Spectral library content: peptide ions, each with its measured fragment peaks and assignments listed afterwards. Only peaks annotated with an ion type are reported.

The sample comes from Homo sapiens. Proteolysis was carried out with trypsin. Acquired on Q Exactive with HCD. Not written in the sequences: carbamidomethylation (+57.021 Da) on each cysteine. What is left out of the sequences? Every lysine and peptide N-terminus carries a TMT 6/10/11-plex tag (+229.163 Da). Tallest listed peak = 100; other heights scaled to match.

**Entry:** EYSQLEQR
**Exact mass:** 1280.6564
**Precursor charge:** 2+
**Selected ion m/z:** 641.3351
peak|mass/charge|abundance|Ion
1|136.075|17|imm. Y
2|157.108|4|y1-18
3|158.092|18|y1-17
4|175.119|61|y1
5|216.098|4|int(SQ)
6|230.170|76|intact tag
7|243.134|4|int(LE)
8|286.150|24|y2-17
9|303.177|98|y2
10|331.217|27|a1
11|359.212|46|b1
12|494.279|5|a2
13|522.276|31|b2
14|591.299|7|b3-18
15|609.305|32|b3
16|632.825|6|precursor-17^2
17|673.358|5|y5
18|709.370|17|a4
19|719.353|9|b4-18
20|737.365|100|b4
21|760.396|15|y6
22|822.461|8|a5
23|850.448|30|b5
24|923.459|32|y7
25|951.501|8|a6
26|979.500|33|b6
END
Posterior probability: 0.99

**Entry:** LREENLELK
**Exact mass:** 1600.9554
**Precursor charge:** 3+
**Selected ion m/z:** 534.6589
peak|mass/charge|abundance|Ion
1|230.170|100|intact tag
2|315.260|9|a1
3|343.254|13|b1
4|376.275|87|y1
5|379.224|14|b4^2
6|436.246|21|b5^2
7|482.330|9|b2-17
8|489.359|57|y2
9|492.788|9|b6^2
10|528.656|4|precursor-18^3
11|528.990|5|precursor-18^3 isotope
12|543.310|5|y7-18^2
13|557.308|29|b7^2
14|600.394|9|y3-18
15|611.372|11|b3-17
16|613.848|5|b8^2
17|618.401|28|y3
18|731.489|9|y4
19|740.414|17|b4-17
20|854.456|19|b5-17
21|871.483|5|b5
22|967.542|4|b6-17
23|1113.611|20|b7
24|1226.684|4|b8
END
Posterior probability: 0.99